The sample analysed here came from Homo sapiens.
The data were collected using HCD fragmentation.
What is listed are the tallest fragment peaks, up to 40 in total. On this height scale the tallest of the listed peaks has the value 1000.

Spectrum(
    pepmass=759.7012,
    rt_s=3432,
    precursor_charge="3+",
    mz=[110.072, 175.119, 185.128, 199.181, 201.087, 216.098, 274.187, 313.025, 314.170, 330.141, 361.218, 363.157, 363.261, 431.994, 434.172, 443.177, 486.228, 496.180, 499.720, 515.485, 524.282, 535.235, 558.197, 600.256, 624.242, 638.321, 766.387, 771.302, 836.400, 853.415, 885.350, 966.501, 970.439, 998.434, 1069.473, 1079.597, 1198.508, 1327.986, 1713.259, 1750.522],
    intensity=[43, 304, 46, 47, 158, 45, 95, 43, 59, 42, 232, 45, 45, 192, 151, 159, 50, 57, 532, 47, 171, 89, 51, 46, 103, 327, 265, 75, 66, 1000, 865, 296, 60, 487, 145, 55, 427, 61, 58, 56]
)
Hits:
* [+42.0106]-GSGDHQFNLAEILSQNYSVR (almost certain, 99%)
PTMs: acetylation on the N-terminus | Formula: C98H149N29O34 | Monoisotopic mass: 2276.0822 Da | Precursor error: -0.2 ppm | Protein: Mesoderm induction early response protein 2 (MIER2, Q8N344) | Species: Homo sapiens
Fragment matches: 110.072 (imm H), 175.119 (y_1), 185.128 (LA internal), 201.087 (AE internal), 216.098 (a_3), 274.187 (y_2), 314.170 (LAE internal), 330.141 (SQN internal), 361.218 (y_3), 434.172 (b_8-H2O++), 443.177 (b_8++), 496.180 (b_5), 499.720 (b_9++), 524.282 (y_4), 535.235 (b_10++), 624.242 (b_6), 638.321 (y_5), 766.387 (y_6), 771.302 (b_7), 836.400 (y_7-NH3), 853.415 (y_7), 885.350 (b_8), 966.501 (y_8), 970.439 (a_9), 998.434 (b_9), 1069.473 (b_10), 1079.597 (y_9), 1198.508 (b_11)